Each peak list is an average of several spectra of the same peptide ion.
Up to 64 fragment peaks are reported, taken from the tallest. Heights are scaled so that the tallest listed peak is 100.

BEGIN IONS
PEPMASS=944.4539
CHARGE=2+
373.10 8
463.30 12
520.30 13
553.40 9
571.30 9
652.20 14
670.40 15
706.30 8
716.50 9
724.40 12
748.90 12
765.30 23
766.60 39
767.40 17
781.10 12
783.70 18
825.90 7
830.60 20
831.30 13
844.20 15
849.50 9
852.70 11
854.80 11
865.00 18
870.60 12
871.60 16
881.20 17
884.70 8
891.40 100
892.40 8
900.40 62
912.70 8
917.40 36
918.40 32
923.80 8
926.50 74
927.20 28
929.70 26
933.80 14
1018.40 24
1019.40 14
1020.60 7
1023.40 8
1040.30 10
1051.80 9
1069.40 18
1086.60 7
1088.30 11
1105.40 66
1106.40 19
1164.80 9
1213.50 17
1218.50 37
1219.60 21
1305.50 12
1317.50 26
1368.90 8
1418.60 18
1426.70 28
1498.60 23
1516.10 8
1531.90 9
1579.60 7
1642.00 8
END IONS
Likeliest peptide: ENLTLVLSTSYM[+15.9949]NDSGK, 0.99
PTMs: oxidation on M12
Formula: C79H130N20O31S
Matched intensity: 29%
Protein: Probable peptidyl-tRNA hydrolase (pth1, O74806)
Assigned peaks: 520.30 is y5 | 917.40 is y8 | 1018.40 is y9 | 1105.40 is y10 | 1218.50 is y11 | 1317.50 is y12 | 766.60 is y14²⁺ | 571.30 is b5 | 670.40 is b6 | 870.60 is b8 | 1579.60 is b14-H2O | 553.40 is y10²⁺ or b5-H2O | 1019.40 is y9 M+1 | 1106.40 is y10 M+1 | 1219.60 is y11 M+1

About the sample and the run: organism=Schizosaccharomyces pombe. These are CID spectra. Low-resolution MS/MS; allow 0.5 m/z on fragment masses.